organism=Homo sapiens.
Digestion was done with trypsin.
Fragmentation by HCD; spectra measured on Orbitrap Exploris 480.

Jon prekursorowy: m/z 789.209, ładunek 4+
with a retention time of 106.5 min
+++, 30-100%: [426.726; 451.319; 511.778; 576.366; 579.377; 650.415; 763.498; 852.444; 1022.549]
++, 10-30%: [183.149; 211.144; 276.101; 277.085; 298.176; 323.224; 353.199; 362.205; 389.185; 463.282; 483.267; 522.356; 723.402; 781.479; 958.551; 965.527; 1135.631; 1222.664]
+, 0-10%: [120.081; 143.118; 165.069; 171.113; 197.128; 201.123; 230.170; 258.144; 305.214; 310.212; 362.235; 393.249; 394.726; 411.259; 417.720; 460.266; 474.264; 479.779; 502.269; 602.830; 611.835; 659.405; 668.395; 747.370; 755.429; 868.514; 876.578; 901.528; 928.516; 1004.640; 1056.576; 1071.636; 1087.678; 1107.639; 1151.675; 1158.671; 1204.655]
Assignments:
ion	m/z
y1 +K(tmtpro)	451.319
y2 +A	522.356
y3 +G	579.377
y4 +A	650.415
y5 +L	763.498
y6 +L	876.578
y7 +Q	1004.640
y8 +M(ox)	1151.675
b1 +(tmtpro)-G	362.235
b2 +T	463.282
b3 +L	576.366
b4 +M(ox)	723.402
b5 +E	852.444
b6 +L	965.527
b7 +G	1022.549
b8 +I	1135.631
b9 +S	1222.664
y8-CH4SO	1087.678
b4-CH4SO	659.405
b6-CH4SO	901.528
b7-CH4SO	958.551
b8-CH4SO	1071.636
b9-CH4SO	1158.671
b9-H2O	1204.655
a8	1107.639
internal LG-CO	143.118
internal LG	171.113
internal PI-CO	183.149
internal IS	201.123
internal PI	211.144
internal GIS	258.144
internal M(ox)Q	276.101
internal M(ox)E	277.085
internal ISP	298.176
internal PIV	310.212
internal IM(ox)Q	389.185
internal ISPI	411.259
internal LIM(ox)Q	502.269
tag ion	305.214
Likeliest peptide: (tmtpro)-GTLM(ox)ELGISPIVTSGLIM(ox)QLLAGAK(tmtpro)
Confidence in the match: confident
Competing matches: none found
Calculated mass: 3152.8050 Da; Cleavages seen: 17 of 24; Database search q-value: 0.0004; Observed mass: 3152.807 Da; Order not shown by the fragments: P10-I17